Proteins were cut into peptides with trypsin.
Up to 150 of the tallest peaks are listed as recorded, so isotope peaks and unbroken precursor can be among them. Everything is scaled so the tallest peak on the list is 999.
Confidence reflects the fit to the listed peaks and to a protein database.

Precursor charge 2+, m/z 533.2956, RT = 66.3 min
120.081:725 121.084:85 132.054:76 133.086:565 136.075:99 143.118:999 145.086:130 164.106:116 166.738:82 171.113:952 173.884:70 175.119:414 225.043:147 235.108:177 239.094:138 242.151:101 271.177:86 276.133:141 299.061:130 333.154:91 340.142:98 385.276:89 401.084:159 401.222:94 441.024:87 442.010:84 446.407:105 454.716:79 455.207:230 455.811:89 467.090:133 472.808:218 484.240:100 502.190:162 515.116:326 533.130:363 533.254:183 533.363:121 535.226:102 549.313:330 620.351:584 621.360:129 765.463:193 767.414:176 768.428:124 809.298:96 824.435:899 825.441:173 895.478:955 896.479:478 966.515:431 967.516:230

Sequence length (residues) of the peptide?
Residues: 10.

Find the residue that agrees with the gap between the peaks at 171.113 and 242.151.
Observed difference: 71.038. Matching residue: alanine (A). Residue mass: 71.037.

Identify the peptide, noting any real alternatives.
VAAGFANFLR
ID confidence: near certain

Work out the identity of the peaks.
F immonium at 120.081, F immonium isotope at 121.084, a2+ at 143.118, b2+ at 171.113, y1+ at 175.119, b3+ at 242.151, y2-NH3+ at 271.177, internal AGF at 276.133, internal FAN at 333.154, y4+ at 549.313, y5+ at 620.351, y5+ isotope at 621.360, y6+ at 767.414, y7+ at 824.435, y7+ isotope at 825.441, y8+ at 895.478, y8+ isotope at 896.479, y9+ at 966.515, y9+ isotope at 967.516

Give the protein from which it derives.
Aminopeptidase (PTSG_02947, F2U3T3, Salpingoeca rosetta), residues 856 to 865.

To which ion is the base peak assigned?
Identity of m/z 143.118: a2+ - the first 2 residues (VA), charge 1+, minus CO.